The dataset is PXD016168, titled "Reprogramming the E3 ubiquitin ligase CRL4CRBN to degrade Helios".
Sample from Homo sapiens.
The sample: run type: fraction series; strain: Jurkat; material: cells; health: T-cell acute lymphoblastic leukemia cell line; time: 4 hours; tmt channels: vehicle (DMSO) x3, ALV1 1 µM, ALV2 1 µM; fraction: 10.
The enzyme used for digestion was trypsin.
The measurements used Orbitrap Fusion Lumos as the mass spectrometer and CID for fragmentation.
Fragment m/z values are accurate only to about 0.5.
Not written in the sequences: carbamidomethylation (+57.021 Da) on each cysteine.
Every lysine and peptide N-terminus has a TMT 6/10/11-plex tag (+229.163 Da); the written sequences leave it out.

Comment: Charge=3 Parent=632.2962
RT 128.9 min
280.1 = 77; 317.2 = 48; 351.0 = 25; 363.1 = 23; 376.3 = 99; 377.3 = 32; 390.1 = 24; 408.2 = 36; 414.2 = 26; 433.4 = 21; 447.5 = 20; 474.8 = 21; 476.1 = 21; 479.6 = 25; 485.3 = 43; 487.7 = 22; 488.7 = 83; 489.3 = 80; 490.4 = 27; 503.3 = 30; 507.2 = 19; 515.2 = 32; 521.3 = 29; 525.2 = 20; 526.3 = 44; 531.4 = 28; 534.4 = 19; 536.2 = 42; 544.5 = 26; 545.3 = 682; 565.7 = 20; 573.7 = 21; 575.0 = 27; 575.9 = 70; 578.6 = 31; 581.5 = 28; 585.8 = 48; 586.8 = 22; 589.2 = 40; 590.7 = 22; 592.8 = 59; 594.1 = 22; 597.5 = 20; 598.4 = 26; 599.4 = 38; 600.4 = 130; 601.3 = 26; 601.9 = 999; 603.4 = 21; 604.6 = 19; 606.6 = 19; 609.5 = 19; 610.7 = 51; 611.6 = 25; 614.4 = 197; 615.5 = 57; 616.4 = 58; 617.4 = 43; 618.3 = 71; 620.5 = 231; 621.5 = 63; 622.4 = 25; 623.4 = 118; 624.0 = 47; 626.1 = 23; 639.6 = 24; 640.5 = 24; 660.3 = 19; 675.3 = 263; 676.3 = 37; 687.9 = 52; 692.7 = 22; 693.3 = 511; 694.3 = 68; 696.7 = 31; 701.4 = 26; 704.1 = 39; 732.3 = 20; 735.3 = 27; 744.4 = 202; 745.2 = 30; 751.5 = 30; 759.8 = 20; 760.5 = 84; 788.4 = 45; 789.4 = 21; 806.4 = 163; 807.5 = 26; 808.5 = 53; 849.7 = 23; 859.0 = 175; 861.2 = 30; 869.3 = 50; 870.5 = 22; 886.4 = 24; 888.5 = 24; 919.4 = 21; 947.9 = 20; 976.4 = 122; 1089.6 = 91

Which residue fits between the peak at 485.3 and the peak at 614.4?
A difference of 129.1 is observed; it matches glutamate (E), residue mass 129.0.

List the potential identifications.
SPAESCDLLGDIQTC
Match confidence: 99%

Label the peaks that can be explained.
ion	m/z
y2+	280.1
b1+	317.2
y3-H2O+	390.1
y3+	408.2
b2+	414.2
b3+	485.3
b7++	488.7
y4-H2O+	503.3
y4+	521.3
b8++	545.3
b9++	601.9
b4+	614.4
b4+ 13C	615.5
y6-H2O+	675.3
y6+	693.3
y6+ 13C	694.3
b5+	701.4
b12++	744.4
y7+	806.4
y7+ 13C	807.5
b14++	859.0
y8+	919.4
b7+	976.4
b8+	1089.6

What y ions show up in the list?
y2, y3, y4, y6, y7 and y8.

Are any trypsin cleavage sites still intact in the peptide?
None.